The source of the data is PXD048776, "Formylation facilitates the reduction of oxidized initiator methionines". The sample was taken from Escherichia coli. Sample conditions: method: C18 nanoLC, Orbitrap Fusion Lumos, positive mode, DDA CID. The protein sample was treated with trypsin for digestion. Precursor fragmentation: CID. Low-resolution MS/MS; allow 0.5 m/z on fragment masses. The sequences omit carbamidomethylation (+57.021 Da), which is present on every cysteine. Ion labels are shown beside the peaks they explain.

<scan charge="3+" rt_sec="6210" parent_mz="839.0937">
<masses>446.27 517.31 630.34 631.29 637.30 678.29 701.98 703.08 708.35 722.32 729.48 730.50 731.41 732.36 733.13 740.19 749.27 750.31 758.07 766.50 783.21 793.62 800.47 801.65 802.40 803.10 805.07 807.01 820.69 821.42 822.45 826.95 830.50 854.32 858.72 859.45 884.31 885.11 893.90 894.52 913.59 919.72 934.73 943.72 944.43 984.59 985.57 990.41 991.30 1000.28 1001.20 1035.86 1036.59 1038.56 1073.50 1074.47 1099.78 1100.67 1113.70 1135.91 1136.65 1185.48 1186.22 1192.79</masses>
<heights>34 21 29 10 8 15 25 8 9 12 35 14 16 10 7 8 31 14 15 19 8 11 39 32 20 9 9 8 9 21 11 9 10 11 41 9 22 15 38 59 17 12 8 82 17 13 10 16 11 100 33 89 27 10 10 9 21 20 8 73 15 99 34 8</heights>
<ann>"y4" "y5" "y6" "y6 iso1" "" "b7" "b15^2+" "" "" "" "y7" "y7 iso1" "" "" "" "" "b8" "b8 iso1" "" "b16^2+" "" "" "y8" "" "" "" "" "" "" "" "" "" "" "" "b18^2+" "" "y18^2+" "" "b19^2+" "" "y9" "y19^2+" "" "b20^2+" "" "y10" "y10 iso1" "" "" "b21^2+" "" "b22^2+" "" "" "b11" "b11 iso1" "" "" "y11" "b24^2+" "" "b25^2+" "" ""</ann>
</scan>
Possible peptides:
* VGDEGGYAPNLGSNAEALAVIAEAVK 90%
PTMs: none | Formula: C109H175N29O39 | Theoretical neutral mass: 2514.2602 Da | Precursor error: -0.4 ppm | Backbone bonds with an ion: 13 of 25 | Specificity: one end was not made by the enzyme